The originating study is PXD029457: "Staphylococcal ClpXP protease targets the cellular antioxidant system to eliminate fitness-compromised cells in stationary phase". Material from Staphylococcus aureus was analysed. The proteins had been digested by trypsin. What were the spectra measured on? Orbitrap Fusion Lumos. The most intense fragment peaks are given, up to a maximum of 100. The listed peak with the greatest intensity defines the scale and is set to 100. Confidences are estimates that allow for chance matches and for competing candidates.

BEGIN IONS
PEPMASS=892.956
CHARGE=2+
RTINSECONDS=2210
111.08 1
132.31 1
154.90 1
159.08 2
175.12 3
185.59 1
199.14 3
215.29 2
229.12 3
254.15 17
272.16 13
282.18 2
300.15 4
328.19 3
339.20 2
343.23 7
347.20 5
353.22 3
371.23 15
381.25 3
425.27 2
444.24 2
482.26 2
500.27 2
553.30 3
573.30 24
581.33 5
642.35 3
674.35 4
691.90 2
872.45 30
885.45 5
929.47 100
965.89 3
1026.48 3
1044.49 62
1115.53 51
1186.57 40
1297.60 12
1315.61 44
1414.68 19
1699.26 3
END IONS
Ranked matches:
- ASIVVEAAN[+0.9840]GPTTPEATR 99%
Modifications: deamidation on N9
Elemental formula: C75H125N21O29
Calculated mass: 1783.8952 Da
Measured neutral mass: 1783.897 Da
Labelled peaks: 159.08 [b2], 175.12 [y1], 199.14 [internal-VV], 229.12 [internal-VE], 254.15 [b3-H2O], 272.16 [b3], 300.15 [internal-VEA], 328.19 [internal-VVE], 343.23 [a4], 347.20 [y3], 353.22 [b4-H2O], 371.23 [b4], 573.30 [y5], 581.33 [b6-H2O], 674.35 [y6], 872.45 [y8], 929.47 [y9], 1026.48 [y10-H2O], 1044.49 [y10], 1115.53 [y11], 1186.57 [y12], 1297.60 [y13-H2O], 1315.61 [y13], 1414.68 [y14]